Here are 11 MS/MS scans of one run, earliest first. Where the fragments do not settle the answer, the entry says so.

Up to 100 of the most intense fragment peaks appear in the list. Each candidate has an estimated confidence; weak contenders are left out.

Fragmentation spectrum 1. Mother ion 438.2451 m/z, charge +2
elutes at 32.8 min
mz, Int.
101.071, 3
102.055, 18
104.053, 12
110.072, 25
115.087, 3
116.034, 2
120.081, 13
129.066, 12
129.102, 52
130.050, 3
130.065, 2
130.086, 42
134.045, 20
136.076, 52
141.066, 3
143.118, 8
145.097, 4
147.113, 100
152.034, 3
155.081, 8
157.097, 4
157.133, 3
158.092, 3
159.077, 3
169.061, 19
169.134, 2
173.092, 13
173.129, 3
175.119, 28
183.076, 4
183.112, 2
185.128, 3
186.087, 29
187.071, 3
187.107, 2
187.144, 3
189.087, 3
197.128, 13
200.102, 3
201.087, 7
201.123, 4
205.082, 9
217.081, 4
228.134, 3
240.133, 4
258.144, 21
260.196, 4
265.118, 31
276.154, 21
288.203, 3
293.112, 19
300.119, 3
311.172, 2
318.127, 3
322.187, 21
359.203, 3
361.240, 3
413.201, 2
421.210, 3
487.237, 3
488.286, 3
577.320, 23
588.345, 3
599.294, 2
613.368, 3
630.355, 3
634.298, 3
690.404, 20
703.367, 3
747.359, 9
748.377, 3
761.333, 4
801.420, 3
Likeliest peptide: GQISETLK [65%]; else another sequence or form [35%]
Marked peaks: y1 147.113 | y2 260.196 | y3 361.240 | y5 577.320 | y6 690.404 | b2 186.087 | y1-18 129.102 | y1-17 130.086 | y7-17 801.420 | b2-17 169.061 | a2 158.092 | int(SET-18) 300.119 | int(SET) 318.127 | imm Q 101.071 | imm E 102.055

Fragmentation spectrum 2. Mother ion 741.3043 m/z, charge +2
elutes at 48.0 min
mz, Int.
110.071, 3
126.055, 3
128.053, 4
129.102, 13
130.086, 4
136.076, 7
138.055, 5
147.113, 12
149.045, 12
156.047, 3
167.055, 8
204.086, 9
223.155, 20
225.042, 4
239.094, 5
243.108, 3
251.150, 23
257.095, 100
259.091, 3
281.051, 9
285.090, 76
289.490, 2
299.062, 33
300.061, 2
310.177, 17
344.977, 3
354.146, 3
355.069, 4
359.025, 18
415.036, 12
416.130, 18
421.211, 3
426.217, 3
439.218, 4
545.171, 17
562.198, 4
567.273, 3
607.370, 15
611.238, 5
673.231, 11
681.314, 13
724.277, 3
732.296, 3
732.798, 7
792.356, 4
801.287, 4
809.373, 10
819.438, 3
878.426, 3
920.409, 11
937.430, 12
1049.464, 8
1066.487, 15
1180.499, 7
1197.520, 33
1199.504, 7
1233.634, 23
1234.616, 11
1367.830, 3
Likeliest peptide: no peptide assigned

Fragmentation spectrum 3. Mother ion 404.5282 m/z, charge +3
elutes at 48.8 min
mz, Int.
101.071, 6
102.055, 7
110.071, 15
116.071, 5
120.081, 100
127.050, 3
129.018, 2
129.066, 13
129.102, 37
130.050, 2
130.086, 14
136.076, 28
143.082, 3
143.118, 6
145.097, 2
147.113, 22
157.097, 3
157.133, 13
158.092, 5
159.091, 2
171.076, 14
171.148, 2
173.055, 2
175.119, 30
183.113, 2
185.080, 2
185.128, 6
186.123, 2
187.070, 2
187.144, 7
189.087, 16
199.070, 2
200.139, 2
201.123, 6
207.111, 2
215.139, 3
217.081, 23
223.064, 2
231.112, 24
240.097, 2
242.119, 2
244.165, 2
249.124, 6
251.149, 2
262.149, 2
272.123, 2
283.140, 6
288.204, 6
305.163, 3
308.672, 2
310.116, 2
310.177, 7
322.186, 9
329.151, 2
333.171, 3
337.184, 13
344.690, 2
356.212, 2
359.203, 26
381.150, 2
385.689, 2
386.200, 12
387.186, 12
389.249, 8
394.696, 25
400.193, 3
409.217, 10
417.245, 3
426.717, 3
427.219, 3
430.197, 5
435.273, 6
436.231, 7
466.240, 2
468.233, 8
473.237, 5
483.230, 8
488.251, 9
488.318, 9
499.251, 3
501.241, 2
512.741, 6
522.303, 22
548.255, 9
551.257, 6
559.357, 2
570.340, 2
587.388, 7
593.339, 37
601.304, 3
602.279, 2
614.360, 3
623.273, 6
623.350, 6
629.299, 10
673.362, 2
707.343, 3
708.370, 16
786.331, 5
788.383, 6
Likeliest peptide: unknown

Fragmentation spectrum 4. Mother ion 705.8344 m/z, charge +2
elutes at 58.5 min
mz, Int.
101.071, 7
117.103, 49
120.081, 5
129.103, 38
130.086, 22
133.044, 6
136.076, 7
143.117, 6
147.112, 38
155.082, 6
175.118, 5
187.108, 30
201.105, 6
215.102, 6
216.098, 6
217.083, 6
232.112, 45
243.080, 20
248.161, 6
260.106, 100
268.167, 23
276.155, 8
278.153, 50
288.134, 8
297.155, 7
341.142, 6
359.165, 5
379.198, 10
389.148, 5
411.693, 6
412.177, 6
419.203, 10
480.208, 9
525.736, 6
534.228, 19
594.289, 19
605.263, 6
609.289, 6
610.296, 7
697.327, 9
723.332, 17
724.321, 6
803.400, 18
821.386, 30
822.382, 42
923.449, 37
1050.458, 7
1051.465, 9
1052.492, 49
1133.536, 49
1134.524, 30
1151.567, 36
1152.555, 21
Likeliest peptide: VC[Carbamidomethyl]VETVESGAMTK [98%]
Marked peaks: y1 147.112 | y2 248.161 | y3 379.198 | y6 594.289 | y7 723.332 | y9 923.449 | y10 1052.492 | y11 1151.567 | b2 260.106 | y1-18 129.103 | y1-17 130.086 | y11-18 1133.536 | y11-17 1134.524 | a2 232.112 | precursor-17^2 697.327 | int(SGA) 216.098 | int(ES) 217.083 | int(C[Carbamidomethyl]VE) 389.148 | imm C(cam) 133.044

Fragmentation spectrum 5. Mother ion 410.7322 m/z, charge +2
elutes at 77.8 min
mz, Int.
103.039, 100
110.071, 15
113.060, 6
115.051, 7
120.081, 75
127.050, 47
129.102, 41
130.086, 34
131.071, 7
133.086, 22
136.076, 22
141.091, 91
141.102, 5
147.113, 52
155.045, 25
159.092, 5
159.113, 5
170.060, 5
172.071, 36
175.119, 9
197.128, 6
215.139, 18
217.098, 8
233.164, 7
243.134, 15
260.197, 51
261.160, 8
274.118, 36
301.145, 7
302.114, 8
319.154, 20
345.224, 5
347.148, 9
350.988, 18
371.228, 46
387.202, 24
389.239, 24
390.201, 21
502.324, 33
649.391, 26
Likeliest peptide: GNFLEIK [90%]
Marked peaks: y1 147.113 | y2 260.197 | y3 389.239 | y4 502.324 | y5 649.391 | b2 172.071 | y1-18 129.102 | y1-17 130.086 | y3-18 371.228 | b2-17 155.045 | b3-17 302.114 | int(LE-28) 215.139 | int(FL-28) 233.164 | int(LE) 243.134 | int(FL) 261.160 | int(FLE) 390.201 | imm F 120.081

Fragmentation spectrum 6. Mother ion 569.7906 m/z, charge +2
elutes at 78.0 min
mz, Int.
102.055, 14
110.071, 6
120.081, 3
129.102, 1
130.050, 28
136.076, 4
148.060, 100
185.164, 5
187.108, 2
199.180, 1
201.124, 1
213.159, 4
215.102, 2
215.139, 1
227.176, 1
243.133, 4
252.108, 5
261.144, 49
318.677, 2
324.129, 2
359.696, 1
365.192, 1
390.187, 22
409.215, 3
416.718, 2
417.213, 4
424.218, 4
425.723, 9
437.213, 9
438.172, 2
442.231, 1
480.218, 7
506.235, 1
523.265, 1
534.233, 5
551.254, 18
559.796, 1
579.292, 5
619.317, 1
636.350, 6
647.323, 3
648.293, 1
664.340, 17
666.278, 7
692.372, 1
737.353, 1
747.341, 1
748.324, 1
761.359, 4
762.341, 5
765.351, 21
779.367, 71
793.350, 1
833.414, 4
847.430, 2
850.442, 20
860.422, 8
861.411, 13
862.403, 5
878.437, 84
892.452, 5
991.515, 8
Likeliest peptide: none found

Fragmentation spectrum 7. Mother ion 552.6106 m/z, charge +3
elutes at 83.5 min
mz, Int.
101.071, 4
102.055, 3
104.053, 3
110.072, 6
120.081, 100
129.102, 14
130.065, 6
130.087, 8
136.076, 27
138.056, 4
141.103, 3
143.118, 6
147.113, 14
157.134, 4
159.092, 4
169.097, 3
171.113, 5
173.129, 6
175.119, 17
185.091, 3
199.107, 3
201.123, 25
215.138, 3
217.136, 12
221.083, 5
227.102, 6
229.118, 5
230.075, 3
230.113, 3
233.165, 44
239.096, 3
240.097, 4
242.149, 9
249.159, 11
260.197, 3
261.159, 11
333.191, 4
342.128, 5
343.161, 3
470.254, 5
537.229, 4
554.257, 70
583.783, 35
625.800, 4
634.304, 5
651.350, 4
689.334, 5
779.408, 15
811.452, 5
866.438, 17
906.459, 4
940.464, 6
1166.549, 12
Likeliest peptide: not identified

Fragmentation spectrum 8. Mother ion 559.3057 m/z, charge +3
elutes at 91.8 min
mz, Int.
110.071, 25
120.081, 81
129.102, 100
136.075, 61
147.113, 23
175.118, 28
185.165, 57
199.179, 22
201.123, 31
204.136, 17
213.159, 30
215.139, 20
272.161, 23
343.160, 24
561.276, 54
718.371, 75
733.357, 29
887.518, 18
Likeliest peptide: no confident match

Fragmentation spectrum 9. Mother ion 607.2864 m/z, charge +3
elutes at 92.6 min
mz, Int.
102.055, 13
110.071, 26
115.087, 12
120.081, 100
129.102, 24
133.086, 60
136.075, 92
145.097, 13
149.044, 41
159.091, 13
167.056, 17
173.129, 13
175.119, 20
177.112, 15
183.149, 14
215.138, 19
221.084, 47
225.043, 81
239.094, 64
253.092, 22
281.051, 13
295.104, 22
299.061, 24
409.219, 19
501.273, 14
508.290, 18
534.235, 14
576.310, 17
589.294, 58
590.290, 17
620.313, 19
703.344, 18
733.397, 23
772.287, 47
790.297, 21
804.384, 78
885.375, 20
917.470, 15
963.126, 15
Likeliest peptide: none found

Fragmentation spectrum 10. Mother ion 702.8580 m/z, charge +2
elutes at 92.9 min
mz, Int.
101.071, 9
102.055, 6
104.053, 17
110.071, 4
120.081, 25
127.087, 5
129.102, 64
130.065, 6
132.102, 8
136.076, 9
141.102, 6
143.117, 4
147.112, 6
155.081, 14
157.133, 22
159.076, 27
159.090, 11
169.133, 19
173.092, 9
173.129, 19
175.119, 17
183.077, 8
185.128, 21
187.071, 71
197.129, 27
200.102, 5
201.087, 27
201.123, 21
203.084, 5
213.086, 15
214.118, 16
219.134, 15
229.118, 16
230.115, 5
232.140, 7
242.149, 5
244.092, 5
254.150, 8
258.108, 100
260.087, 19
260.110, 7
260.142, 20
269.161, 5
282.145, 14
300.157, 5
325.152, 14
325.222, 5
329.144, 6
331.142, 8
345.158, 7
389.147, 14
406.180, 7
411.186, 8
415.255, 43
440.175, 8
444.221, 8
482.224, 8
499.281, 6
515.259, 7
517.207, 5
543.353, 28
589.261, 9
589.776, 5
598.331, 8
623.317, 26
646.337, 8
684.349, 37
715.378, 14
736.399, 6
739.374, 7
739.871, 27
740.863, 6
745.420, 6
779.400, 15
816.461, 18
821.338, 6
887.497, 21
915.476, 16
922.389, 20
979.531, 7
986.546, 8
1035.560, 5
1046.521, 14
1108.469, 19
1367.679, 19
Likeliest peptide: unidentified

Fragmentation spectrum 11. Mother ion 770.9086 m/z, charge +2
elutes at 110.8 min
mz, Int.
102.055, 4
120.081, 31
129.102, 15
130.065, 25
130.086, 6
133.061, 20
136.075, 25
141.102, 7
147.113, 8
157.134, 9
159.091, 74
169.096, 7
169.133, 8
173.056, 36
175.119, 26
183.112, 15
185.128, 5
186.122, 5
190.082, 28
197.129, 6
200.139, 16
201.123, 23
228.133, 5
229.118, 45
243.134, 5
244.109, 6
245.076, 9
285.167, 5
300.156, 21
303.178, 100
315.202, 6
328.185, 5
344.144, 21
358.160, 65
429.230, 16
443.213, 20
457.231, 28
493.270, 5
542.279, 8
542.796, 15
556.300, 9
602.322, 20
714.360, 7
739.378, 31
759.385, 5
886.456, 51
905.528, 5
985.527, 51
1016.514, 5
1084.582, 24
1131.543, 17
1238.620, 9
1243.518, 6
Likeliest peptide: not identified

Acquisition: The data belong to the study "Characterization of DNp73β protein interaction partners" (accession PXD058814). Taxonomy: Homo sapiens. Sample conditions: strain: Saos-2; material: cells; genotype: adenoviral overexpression of DNp73beta; extract: co-immunoprecipitate. Digested with trypsin. How were the spectra acquired? On Q Exactive HF, using HCD.